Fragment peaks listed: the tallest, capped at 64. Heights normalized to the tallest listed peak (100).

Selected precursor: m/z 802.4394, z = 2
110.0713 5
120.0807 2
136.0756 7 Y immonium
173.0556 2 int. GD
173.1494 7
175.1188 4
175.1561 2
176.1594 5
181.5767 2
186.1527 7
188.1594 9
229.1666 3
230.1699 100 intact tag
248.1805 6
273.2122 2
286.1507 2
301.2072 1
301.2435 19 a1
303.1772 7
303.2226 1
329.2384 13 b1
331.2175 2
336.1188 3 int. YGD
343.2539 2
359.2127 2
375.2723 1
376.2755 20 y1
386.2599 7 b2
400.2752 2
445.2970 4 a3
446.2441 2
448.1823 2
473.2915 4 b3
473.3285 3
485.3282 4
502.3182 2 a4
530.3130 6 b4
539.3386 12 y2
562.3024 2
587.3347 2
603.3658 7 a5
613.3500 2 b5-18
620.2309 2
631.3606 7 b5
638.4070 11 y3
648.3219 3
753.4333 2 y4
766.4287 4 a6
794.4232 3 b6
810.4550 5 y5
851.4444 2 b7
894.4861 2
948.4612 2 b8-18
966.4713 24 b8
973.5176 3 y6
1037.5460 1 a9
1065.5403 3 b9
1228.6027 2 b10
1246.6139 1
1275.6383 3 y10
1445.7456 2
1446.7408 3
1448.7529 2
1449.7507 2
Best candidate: [TMT6plex]-VGSGTYGDVYK[TMT6plex] - very strong, 99%
Modifications: a TMT 6/10/11-plex tag on the N-terminus and a TMT 6/10/11-plex tag on K11
Formula: C67[13C]8H116N14[15N]2O22
Calculated monoisotopic mass: 1602.8659 Da
Explained intensity: 73%
Protein: Mitogen-activated protein kinase kinase kinase kinase 5 (Map4k5, Q8BPM2)
Location: 26-36
Taxon: Mus musculus
Measured neutral mass: 1602.864 Da
Order taken from the database: none

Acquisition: The analysed material came from Mus musculus. Conditions of this sample: strain: C57BL/6J background; material: hippocampus; time: postnatal day 20; extract: total proteome (phospho-enrichment flow-through), high-pH reversed-phase fraction; tmt mix: 5 control and 5 Ndr1/2 double knockout hippocampi; fraction: high-pH fraction 4. The protease here was trypsin. Mass spectrometer Orbitrap Eclipse, fragmentation HCD.